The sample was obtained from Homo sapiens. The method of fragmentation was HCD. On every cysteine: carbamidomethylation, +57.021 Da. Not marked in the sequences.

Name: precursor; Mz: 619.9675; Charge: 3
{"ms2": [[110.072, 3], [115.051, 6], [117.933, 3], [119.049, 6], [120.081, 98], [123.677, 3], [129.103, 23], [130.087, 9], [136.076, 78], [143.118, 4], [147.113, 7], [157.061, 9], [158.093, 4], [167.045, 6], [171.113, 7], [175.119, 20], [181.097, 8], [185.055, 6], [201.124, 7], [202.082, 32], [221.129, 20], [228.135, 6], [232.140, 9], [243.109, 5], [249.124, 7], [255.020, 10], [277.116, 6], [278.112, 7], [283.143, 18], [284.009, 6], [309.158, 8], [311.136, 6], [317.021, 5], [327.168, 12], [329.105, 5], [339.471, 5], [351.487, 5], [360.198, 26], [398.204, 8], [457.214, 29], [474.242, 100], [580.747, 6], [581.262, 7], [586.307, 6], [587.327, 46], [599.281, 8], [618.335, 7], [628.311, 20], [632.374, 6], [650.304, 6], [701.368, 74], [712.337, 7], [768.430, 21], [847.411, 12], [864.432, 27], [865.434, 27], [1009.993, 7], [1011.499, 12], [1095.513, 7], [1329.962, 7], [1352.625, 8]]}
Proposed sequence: SNPTQAFTFYNINQGR, confident, 99%
Modifications: none | Precursor error: +0.1 ppm | Backbone bonds with an ion: 10 of 15 | Protein match: Metallophosphoesterase domain-containing protein 1 (MPPED1, O15442) | Position in protein: 52-67 | Measured neutral mass: 1856.881 Da | Residues whose order the peaks leave open: S1-N2, P3-A6, F7-T8
Ions assigned: immonium F = 120.081 | immonium Y = 136.076 | y1-NH3 = 158.093 | y1 = 175.119 | b2-NH3 = 185.055 | b2 = 202.082 | int. FT-CO = 221.129 | int. NI = 228.135 | y2 = 232.140 | int. NQ = 243.109 | int. FT = 249.124 | int. YN = 278.112 | int. FY-CO = 283.143 | int. PTQ-H2O = 309.158 | int. FY = 311.136 | int. PTQ = 327.168 | y3 = 360.198 | int. PTQA = 398.204 | y4-NH3 = 457.214 | y4 = 474.242 | b6-H2O = 581.262 | y5 = 587.327 | b6 = 599.281 | y6 = 701.368 | y7 = 864.432 | y7 13C = 865.434 | y8 = 1011.499 | y9-NH3 = 1095.513